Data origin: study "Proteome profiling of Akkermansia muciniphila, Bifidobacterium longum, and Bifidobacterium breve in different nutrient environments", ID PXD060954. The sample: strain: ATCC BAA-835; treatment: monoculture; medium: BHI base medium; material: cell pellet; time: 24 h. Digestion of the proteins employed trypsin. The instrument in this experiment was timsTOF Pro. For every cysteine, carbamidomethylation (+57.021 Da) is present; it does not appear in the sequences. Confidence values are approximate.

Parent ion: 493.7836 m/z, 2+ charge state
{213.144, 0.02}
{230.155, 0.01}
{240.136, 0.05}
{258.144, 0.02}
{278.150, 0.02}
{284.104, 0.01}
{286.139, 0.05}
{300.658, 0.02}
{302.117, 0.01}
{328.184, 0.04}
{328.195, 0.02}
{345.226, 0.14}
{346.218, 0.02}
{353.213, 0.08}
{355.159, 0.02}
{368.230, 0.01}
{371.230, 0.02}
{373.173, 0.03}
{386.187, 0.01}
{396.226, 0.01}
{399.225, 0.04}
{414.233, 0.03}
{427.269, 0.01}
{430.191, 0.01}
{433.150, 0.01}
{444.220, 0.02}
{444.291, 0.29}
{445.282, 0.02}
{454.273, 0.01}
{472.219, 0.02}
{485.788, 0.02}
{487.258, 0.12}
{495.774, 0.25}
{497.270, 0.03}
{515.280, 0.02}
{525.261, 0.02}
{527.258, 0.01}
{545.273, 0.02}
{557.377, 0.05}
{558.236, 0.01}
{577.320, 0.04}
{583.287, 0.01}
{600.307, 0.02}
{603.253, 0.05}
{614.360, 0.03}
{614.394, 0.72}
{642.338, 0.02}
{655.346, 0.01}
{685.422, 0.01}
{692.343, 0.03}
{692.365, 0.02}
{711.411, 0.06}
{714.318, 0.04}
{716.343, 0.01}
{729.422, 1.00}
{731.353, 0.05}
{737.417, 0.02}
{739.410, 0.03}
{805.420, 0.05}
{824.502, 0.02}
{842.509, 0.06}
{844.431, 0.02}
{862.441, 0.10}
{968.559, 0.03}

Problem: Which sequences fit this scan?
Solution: GSIN[Deamidated]GLVLGR (99%)

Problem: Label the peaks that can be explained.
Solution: 345.226 (y(3)+), 444.291 (y(4)+), 557.377 (y(5)+), 614.394 (y(6)+), 729.422 (y(7)+), 842.509 (y(8)+), 258.144 (b(3)+), 373.173 (b(4)+), 430.191 (b(5)+), 642.338 (b(7)+), 328.195 (y(3)-NH3+), 427.269 (y(4)-NH3+), 240.136 (b(3)-H2O+), 355.159 (b(4)-H2O+), 525.261 (b(6)-H2O+), 737.417 (b(8)-H2O+), 286.139 (int. IN[Deamidated]G), 399.225 (int. IN[Deamidated]GL)

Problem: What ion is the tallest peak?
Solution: That peak, m/z 729.422, is y(7)+: the last 7 residues (NGLVLGR), charge 1+.

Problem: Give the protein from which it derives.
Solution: L-fuculokinase (fucK, B2UN37), residues 351 to 360.

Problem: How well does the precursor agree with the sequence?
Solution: The theoretical m/z is 493.7851, which gives an error of -3.0 ppm.